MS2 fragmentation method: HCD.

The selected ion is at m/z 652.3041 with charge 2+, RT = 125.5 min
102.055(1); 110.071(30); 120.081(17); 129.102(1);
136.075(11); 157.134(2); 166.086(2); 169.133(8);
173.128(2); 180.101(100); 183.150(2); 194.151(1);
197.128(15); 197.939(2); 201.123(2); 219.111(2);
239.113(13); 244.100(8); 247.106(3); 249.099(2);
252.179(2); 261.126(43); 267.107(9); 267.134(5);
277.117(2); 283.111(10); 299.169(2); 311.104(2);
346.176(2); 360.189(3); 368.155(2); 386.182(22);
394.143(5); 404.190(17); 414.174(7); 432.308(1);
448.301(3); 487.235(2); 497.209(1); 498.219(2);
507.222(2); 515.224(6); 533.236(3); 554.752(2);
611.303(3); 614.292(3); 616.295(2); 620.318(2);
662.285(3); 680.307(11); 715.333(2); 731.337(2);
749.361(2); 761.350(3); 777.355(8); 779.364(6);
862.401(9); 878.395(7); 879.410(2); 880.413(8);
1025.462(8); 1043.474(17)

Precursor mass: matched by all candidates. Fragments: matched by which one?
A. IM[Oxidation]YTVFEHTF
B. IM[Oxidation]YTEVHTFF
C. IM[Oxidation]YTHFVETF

Answer: A

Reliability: very high
Matched peaks: 261.126 -> b2, 110.071 -> H immonium, 386.182 -> y3-H2O, 1043.474 -> y8, 404.190 -> y3, 120.081 -> F immonium, 197.128 -> b2-CH4SO, 239.113 -> internal HT, 136.075 -> Y immonium, 680.307 -> y5, 283.111 -> internal M[Oxidation]Y-CO, 862.401 -> y7-H2O, 267.107 -> internal EH, 1025.462 -> y8-H2O, 880.413 -> y7, 414.174 -> internal FEH, 779.364 -> y6, 515.224 -> y4-H2O, 267.134 -> y2, 360.189 -> b3-CH4SO, 533.236 -> y4, 761.350 -> y6-H2O, 662.285 -> y5-H2O, 201.123 -> internal TV, 166.086 -> y1, 277.117 -> internal FE, 249.099 -> internal EH-H2O, 368.155 -> internal EHT, 173.128 -> internal TV-CO, 507.222 -> b4-H2O, 311.104 -> internal M[Oxidation]Y, 102.055 -> E immonium